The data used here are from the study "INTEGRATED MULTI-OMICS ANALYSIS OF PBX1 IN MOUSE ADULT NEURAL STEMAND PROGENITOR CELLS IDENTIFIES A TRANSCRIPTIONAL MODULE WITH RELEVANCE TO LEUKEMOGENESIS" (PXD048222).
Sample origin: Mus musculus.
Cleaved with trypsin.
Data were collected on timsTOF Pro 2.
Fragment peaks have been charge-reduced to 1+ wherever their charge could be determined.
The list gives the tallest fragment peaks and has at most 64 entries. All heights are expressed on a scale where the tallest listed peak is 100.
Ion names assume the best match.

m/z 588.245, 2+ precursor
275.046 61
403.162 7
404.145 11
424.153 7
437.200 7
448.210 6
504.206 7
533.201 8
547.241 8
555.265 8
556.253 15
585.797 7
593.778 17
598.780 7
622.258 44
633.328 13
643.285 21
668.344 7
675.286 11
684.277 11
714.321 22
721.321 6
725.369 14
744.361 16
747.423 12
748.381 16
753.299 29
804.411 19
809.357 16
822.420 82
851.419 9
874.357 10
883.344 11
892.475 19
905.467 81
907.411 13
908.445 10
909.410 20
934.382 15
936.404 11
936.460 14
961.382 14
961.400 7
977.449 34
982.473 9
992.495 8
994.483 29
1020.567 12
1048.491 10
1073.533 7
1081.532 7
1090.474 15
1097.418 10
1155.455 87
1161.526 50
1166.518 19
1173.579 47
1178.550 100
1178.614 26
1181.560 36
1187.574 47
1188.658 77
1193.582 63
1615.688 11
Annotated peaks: 533.20 -> b5+, 556.25 -> y4+, 643.29 -> y5+, 714.32 -> y6+, 874.36 -> y7+, 961.38 -> y8+
What it could be: {"VDSC[Carbamidomethyl]ASMYSR": "fairly confident"}
PTMs: carbamidomethylation on C4; Molecular formula: C46H74N14O18S2; Matched intensity: 6%; Bond coverage: 5 of 9; Protein match: AP-3 complex subunit delta-1 (Ap3d1, O54774); Position in protein: 1146-1155; Protein's organism: Mus musculus; Measured neutral mass: 1174.475 Da